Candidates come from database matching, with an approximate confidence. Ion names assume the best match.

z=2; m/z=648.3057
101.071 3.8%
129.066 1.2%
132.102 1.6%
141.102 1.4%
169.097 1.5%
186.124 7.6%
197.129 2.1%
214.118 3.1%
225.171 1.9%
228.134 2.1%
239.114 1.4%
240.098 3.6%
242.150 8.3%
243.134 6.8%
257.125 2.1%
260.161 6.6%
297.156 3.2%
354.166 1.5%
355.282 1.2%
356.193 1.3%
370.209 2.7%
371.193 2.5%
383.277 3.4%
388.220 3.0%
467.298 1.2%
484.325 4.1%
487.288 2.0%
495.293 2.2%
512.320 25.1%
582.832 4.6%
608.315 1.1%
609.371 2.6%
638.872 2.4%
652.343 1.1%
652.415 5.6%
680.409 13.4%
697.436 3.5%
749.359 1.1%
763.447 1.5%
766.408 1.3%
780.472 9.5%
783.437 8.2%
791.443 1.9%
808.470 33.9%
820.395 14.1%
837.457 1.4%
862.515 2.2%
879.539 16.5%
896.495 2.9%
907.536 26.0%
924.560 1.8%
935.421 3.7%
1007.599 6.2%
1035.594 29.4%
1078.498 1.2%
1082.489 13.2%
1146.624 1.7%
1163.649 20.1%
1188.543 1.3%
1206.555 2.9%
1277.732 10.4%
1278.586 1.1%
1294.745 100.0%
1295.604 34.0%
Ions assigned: 608.315 [y_5] | 820.395 [y_7 +PD] | 935.421 [y_8 +D] | 1082.489 [y_9 +F] | 214.118 [b_2 +NV] | 1078.498 [b_9] | 1206.555 [b_10 +Q] | 1188.543 [b_10-H2O] | 186.124 [a_2] | 1295.604 [precursor] | 101.071 [imm Q]
Interpretation: NVFDPDRFSQA - 90%
Molecular formula: C57H82N16O19
Monoisotopic mass: 1294.5942 Da
Share of listed intensity explained: 18%
Bonds covered: 6 of 10
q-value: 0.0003
From protein: Cytochrome P450 26B1 (CYP26B1, Q9NR63)
Protein positions: 410-420
Neutral mass: 1294.597 Da
Residues the ladder does not order: N1-V2, P5-D6, R7-S9
Apparently also in the isolation window: RLLEPAQVQQL/2 at m/z 647.88, with 132.102 [y_1] | 260.161 [y_2] | 383.277 [b_3] | 388.220 [y_3] | 487.288 [y_4] | 512.320 [b_4] | 609.371 [b_5] | 680.409 [b_6] | 783.437 [y_7] | 808.470 [b_7] | 907.536 [b_8] | 1035.594 [b_9] | 1163.649 [b_10]

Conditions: The material is from Homo sapiens. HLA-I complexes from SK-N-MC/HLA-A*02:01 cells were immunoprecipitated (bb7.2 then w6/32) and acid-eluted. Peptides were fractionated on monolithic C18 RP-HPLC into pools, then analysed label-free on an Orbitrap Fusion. Sample conditions: run type: fraction series; strain: SK-N-MC expressing HLA-A*02:01; material: cells; health: Ewing sarcoma; treatment: untreated; extract: HLA class I peptides (bb7.2 immunoprecipitation); fraction: 10. The peptides went into the measurement without being digested by a protease. Measured on Orbitrap Fusion.